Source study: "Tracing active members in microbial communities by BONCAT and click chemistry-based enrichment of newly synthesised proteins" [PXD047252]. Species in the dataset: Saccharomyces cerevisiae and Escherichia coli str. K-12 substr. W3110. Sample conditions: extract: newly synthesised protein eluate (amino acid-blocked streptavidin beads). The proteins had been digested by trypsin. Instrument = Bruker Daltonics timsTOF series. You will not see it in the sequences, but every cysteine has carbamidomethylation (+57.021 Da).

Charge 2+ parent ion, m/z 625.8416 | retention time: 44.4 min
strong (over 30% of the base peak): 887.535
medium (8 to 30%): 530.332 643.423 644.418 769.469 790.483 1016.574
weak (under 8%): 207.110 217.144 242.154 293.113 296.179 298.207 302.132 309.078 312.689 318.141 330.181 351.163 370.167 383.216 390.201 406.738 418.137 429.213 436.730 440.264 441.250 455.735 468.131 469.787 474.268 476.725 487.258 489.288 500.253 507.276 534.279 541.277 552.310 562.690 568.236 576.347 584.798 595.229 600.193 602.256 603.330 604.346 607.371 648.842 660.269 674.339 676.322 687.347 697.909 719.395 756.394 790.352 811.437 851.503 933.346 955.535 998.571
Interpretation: AYEPFIELLR
Estimated confidence: high, 99%
Next best: none in contention
Modifications: none; Formula: C60H91N13O16; Precursor error: -1.6 ppm; Bond coverage: 5 of 9; Protein match: 4-alpha-glucanotransferase (malQ, P15977); Taxon: Escherichia coli; Order taken from the database: A1-Y2, E7-R10
Fragment ions: 887.535 (y7+), 790.483 (y6+), 530.332 (y4+), 1016.574 (y8+), 643.423 (y5+), 207.110 (a2+), 487.258 (int. EPFI), 390.201 (int. FIE), 998.571 (y8-H2O+), 293.113 (int. YE)